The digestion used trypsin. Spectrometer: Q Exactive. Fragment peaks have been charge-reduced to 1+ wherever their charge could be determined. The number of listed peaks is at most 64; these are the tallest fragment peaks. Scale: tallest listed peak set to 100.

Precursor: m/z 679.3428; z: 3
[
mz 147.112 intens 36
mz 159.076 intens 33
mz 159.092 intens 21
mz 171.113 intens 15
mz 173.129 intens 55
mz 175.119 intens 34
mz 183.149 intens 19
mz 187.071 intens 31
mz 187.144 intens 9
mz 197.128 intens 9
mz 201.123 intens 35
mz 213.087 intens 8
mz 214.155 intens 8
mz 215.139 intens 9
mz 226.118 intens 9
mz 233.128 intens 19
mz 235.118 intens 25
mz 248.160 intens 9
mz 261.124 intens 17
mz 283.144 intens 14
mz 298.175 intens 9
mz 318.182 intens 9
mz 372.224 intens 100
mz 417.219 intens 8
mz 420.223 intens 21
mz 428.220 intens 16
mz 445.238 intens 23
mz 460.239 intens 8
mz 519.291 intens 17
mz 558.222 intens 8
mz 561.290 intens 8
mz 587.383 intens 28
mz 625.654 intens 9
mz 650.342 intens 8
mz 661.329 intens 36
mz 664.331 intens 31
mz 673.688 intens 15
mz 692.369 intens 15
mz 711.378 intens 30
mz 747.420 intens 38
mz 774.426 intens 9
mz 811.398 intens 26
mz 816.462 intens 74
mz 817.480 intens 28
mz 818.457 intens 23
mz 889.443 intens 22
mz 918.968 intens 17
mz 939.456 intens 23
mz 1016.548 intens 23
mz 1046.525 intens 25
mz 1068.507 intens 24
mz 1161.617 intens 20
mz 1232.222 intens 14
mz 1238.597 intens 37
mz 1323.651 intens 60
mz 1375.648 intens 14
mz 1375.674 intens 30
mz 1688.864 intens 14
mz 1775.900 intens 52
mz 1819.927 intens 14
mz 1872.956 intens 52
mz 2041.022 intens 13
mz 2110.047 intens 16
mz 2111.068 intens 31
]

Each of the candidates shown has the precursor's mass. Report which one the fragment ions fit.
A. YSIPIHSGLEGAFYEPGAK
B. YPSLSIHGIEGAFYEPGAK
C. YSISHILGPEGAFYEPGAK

Candidate B: YPSLSIHGIEGAFYEPGAK. The matched b and y ions number 10 for A, 13 for B and 7 for C.

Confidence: 99%
Marked peaks:
147.112,y1
201.123,y2-17
226.118,int. PGA
233.128,a2
261.124,b2
298.175,int. PSL
372.224,y4
428.220,b8^2+
664.331,y6
811.398,y7
939.456,y9
1068.507,y10
1238.597,y12
1375.674,y13
1688.864,y16
1775.900,y17
1872.956,y18